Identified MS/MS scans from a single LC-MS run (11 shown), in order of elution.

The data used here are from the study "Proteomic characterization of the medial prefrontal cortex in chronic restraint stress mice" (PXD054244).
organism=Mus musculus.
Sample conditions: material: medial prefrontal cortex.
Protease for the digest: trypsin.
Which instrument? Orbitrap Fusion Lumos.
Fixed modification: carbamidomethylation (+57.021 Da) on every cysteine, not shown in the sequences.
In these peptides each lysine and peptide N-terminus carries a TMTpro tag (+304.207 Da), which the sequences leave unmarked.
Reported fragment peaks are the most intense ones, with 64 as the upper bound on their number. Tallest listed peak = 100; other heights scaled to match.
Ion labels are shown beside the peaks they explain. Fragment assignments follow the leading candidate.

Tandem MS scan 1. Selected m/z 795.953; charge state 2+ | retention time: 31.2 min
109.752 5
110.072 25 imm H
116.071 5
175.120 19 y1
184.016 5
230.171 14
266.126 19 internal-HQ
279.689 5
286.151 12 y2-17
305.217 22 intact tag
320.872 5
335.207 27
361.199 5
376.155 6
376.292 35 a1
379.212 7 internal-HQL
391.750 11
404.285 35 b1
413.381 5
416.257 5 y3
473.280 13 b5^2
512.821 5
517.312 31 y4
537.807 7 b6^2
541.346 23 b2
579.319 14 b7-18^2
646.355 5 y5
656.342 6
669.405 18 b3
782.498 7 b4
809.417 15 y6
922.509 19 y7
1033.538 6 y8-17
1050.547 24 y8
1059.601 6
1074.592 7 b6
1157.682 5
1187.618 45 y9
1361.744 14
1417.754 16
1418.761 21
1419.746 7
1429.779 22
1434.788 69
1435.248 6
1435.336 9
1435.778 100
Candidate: VHQLYETIQR
Confidence: 0.99
Matched intensity: 52%
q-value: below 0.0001

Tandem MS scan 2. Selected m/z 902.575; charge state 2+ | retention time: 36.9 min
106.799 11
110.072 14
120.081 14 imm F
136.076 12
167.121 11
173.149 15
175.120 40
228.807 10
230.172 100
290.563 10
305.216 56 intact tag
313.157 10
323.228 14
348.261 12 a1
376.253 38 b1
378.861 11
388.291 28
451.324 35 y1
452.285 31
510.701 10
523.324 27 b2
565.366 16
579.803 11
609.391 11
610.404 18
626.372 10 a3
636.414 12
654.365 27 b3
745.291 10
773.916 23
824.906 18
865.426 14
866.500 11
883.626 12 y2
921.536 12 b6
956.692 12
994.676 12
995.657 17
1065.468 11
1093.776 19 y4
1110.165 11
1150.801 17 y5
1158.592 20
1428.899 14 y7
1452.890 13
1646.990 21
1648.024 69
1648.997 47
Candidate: AFMGPLKK
Confidence: 0.99
Matched intensity: 29%
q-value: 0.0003

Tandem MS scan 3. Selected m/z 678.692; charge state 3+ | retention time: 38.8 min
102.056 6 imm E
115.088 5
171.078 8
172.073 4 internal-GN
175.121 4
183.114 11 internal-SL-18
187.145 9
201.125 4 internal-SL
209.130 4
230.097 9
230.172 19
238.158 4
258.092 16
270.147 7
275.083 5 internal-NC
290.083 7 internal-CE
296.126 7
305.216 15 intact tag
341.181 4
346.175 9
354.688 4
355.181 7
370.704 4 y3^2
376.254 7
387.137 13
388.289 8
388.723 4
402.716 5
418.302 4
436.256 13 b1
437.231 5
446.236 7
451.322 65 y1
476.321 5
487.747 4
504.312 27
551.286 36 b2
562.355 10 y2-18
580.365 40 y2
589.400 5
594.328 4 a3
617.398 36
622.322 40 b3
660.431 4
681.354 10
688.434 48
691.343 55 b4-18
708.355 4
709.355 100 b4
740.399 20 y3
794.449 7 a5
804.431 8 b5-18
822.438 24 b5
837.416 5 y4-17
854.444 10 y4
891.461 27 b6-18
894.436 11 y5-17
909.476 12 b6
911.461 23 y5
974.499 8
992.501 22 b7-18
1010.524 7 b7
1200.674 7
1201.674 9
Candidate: MDASLSTLGNCEK
Confidence: 0.99
Matched intensity: 64%
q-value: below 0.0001

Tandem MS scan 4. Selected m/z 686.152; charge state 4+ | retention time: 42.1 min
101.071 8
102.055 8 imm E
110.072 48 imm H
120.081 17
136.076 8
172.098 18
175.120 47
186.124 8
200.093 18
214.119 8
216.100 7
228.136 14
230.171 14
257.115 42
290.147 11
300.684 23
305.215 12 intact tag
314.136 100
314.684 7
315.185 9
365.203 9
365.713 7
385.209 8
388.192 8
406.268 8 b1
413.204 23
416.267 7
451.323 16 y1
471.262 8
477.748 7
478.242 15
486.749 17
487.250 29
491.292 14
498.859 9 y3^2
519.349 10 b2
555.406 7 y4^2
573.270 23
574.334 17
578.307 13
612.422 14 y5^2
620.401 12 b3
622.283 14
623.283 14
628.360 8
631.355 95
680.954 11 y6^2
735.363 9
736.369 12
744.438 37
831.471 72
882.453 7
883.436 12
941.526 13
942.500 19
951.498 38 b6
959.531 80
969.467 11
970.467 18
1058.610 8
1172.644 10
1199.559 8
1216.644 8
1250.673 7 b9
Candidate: TITSEDVAEMHNILKK
Confidence: 0.90
Matched intensity: 16%
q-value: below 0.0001

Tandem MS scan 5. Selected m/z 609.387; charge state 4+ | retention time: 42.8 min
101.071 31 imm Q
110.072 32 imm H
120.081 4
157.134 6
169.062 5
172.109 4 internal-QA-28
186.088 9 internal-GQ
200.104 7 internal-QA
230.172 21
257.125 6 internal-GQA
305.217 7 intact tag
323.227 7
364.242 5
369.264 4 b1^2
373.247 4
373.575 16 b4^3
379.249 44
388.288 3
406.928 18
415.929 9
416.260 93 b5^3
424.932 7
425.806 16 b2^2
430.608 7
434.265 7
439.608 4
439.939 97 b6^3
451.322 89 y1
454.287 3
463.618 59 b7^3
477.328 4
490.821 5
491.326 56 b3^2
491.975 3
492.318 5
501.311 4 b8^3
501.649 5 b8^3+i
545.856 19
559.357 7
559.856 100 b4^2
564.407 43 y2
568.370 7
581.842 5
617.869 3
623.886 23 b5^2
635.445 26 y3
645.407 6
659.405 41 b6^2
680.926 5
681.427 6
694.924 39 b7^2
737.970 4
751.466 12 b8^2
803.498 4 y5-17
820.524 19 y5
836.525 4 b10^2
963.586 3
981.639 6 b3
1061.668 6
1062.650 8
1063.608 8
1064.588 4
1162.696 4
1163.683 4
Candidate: KLMHQAALLGQALK
Confidence: 0.99
Matched intensity: 76%
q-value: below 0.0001

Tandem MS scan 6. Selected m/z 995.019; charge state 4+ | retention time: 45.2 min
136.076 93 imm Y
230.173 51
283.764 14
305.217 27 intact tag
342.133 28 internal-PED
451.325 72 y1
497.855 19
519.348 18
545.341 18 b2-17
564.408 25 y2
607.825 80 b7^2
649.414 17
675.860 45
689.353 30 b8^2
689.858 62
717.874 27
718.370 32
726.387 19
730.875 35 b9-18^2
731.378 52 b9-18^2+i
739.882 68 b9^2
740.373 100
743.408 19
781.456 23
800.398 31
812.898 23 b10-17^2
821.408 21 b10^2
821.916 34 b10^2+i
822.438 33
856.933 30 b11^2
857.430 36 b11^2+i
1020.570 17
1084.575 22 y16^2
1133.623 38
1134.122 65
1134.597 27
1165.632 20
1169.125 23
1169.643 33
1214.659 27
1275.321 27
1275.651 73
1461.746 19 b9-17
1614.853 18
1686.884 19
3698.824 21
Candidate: RTPMFYNYTYAPEDTEVLRPYSNVSNLK
Confidence: 0.90
Matched intensity: 44%
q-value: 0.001

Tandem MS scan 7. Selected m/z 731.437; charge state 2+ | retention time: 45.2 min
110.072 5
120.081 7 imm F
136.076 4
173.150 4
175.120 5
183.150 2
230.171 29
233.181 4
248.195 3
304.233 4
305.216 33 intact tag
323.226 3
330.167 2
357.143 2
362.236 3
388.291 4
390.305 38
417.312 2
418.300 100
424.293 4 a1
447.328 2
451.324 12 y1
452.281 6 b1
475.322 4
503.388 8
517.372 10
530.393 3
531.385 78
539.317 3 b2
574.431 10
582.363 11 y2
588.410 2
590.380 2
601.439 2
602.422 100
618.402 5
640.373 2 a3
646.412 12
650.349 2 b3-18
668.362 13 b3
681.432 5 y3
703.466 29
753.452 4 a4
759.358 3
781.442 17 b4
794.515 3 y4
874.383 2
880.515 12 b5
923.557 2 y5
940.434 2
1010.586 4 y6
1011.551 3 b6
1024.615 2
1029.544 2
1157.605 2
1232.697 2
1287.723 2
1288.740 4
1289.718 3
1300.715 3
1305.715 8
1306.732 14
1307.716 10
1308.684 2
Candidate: FSELVMK
Confidence: 0.99
Matched intensity: 21%
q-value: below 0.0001

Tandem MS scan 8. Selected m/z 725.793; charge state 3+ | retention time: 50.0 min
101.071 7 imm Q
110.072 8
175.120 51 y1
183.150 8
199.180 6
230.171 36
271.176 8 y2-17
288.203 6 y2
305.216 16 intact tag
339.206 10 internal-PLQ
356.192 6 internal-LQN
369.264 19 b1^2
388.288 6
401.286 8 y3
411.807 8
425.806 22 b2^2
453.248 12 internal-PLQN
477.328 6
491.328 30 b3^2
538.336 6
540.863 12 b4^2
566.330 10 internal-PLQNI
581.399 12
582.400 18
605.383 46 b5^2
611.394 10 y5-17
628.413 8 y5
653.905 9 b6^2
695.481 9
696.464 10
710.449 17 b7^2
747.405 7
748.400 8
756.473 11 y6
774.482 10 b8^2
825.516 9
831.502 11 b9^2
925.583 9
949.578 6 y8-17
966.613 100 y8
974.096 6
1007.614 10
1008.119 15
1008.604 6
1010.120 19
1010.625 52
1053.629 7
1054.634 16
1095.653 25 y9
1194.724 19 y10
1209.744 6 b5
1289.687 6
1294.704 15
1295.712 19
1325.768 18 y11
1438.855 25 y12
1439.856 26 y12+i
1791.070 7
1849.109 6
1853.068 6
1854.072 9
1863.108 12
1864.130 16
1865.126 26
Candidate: KLMVEPLQNILIR
Confidence: 0.99
Matched intensity: 57%
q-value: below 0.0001

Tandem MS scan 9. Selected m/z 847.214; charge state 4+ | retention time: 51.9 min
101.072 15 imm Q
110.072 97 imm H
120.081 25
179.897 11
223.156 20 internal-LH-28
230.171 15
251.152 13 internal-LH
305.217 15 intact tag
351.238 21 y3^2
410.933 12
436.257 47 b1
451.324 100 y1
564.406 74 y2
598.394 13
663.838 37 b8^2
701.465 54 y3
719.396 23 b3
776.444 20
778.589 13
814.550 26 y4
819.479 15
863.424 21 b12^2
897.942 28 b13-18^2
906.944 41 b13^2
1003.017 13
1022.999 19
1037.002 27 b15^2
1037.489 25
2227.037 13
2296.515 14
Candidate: MPWQNVEHVGDQSPYVTSVILHIK
Confidence: 0.90
Matched intensity: 76%
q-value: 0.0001

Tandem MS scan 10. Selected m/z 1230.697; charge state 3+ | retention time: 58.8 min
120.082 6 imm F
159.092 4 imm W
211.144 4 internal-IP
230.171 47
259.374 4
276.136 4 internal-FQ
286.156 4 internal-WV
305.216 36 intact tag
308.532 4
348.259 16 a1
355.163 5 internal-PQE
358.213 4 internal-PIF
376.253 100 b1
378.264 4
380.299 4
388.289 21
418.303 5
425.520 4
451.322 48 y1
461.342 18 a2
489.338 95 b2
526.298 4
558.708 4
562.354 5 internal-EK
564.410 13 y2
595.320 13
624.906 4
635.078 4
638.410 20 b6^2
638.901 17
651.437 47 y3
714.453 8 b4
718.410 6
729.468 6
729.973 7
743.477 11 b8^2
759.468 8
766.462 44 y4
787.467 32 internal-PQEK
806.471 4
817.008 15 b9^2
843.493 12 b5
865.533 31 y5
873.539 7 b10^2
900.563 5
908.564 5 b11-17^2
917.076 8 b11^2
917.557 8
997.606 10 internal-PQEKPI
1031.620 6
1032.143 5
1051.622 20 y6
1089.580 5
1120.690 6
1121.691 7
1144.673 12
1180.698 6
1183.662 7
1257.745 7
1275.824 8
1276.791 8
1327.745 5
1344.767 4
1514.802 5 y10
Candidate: AIPQEKPIFLSVEDTSFQWVDSLK
Confidence: 0.99
Matched intensity: 71%
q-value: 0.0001

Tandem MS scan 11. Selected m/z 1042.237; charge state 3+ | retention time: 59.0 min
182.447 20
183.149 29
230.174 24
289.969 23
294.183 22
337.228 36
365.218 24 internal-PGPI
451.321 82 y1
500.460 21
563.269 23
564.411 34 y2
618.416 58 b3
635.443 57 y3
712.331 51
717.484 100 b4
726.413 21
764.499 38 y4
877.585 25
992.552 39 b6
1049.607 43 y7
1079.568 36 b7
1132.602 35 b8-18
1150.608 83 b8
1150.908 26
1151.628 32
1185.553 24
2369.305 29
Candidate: LSLVCDSAPGPITMDLTGDLEALK
Confidence: 0.90
Matched intensity: 61%
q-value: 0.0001